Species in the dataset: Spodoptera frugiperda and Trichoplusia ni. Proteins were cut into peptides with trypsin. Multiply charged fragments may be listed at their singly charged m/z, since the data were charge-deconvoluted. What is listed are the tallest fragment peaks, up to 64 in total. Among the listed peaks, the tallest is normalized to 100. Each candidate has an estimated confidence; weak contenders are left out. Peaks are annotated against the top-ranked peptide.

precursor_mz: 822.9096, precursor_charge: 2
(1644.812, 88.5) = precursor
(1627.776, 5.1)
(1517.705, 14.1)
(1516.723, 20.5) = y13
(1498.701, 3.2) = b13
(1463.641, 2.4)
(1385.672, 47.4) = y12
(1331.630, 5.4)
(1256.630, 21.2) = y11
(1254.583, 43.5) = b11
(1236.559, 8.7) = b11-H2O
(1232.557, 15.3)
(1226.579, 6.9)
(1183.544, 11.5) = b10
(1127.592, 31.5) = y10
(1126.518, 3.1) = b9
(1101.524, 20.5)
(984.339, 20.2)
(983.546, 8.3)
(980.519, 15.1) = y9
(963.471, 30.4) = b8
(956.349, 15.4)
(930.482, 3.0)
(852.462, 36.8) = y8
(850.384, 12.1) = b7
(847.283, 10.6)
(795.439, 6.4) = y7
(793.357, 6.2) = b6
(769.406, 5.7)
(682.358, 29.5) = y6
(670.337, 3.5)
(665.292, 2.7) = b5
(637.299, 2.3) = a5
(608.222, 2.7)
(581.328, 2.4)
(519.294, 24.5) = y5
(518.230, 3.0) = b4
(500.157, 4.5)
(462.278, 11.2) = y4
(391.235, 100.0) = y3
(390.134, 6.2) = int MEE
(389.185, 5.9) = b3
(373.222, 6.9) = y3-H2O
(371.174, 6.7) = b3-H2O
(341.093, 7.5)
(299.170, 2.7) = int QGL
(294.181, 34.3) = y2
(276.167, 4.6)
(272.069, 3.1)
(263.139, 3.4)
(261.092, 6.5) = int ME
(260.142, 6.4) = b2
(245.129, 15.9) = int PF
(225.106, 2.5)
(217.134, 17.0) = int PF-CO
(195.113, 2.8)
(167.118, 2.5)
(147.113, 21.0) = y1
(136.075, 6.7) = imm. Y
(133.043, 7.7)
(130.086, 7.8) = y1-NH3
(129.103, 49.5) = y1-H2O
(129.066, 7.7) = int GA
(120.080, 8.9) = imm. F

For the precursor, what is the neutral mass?
Subtract 1.00728 from the m/z and multiply the result by 2: 1643.805 Da.

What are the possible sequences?
KMEEFQGLYGAPFK, 99%

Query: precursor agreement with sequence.
Error +1.8 ppm vs. calculated m/z 822.9082.